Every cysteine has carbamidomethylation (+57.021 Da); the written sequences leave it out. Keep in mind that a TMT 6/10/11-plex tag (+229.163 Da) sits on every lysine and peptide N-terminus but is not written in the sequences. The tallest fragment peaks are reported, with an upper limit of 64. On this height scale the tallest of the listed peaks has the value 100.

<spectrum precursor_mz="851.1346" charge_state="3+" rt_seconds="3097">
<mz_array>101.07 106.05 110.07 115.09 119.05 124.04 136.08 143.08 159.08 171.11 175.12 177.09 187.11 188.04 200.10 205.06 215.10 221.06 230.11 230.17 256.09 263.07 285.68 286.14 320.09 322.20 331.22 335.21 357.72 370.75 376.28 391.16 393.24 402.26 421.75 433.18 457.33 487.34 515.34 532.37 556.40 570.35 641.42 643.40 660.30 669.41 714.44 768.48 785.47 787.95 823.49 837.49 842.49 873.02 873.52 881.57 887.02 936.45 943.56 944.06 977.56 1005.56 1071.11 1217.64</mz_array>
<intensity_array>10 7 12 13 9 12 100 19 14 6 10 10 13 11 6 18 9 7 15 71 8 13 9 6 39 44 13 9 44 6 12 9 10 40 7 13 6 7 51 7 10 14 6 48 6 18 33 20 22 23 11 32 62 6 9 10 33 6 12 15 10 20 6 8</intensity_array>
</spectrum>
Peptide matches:
1. TAIQAAGYPDKVVIGM[+15.9949]DVAAS (confidence 99%)
Mods: oxidation on M16
Chemical formula: C107[13C]8H189N25[15N]2O35S
Theoretical neutral mass: 2550.3769 Da
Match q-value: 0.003
From protein: Beta-enolase (Eno3, P21550)
Taxon: Mus musculus
Precursor neutral mass: 2550.382 Da
Peptide ends: one end was not made by the enzyme
Ions assigned: 136.08 is immonium Y; 230.17 is intact tag; 842.49 is b7+; 515.34 is b3+; 643.40 is b4+; 402.26 is b2+; 320.09 is int(GM[+15.9949]D); 887.02 is b13++; 714.44 is b5+; 837.49 is b12++; 787.95 is b11++; 785.47 is b6+; 1005.56 is b8+; 768.48 is int(PDKVV); 143.08 is int(AA); 205.06 is int(GM[+15.9949]); 669.41 is int(PDKV); 944.06 is b14++ isotope; 230.11 is y3-H2O+; 159.08 is y2-H2O+; 570.35 is int(PDK); 433.18 is int(GYPD); 115.09 is int(AA-CO); 263.07 is int(M[+15.9949]D); 187.11 is int(DV-CO); 331.22 is b1+; 943.56 is b14++; 881.57 is int(PDKVVI); 177.09 is y2+; 977.56 is a8+; 556.40 is int(KVV); 101.07 is immonium Q; 215.10 is int(DV); 1217.64 is b10+; 487.34 is a3+; 106.05 is y1+; 457.33 is int(KV); 171.11 is int(IG); 286.14 is int(DVA); 200.10 is int(QA)

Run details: Derived from Mus musculus. Experimental condition: strain: C57BL/6 background; material: tibialis anterior muscle; health: mixed: healthy and Duchenne muscular dystrophy models; time: 16 weeks of age; multiplexed genotypes: wild type, mdx, mdx52 (3 mice each); fraction: IEF fraction 26. The protease here was trypsin. The spectra come from Q Exactive, and fragmentation was by HCD.